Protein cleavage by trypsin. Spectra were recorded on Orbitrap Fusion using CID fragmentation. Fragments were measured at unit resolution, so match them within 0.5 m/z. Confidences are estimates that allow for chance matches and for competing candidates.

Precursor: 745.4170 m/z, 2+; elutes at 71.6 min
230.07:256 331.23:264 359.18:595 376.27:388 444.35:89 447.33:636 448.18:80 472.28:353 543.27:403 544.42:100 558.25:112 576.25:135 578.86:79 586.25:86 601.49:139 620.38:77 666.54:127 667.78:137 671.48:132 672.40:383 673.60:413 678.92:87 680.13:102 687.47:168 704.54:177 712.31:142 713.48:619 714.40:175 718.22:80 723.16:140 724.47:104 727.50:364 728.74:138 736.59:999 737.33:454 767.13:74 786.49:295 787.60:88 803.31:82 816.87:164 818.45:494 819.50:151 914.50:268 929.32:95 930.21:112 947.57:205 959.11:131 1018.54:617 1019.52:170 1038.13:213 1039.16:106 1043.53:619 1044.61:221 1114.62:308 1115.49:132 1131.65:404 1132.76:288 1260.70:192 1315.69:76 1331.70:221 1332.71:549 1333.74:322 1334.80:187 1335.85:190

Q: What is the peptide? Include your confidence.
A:
  [+229.1629]-EIAENQEAK[+229.1629] (0.99)

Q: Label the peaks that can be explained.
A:
331.23,a1
359.18,b1
376.27,y1
444.35,a2
447.33,y2
448.18,y2 13C
472.28,b2
543.27,b3
544.42,b3 13C
576.25,y3
672.40,b4
704.54,y4
736.59,precursor-H2O 2+
786.49,b5
787.60,b5 13C
818.45,y5
819.50,y5 13C
914.50,b6
947.57,y6
1018.54,y7
1019.52,y7 13C
1043.53,b7
1044.61,b7 13C
1114.62,b8
1115.49,b8 13C
1131.65,y8
1132.76,y8 13C

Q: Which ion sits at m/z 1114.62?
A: That peak, m/z 1114.62, is b8: the first 8 residues (EIAENQEA), charge 1+.

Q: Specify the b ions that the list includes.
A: b1, b2, b3, b4, b5, b6, b7 and b8.

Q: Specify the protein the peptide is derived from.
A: Apoptosis-stimulating of p53 protein 2 (TP53BP2, Q13625), residues 181 to 189.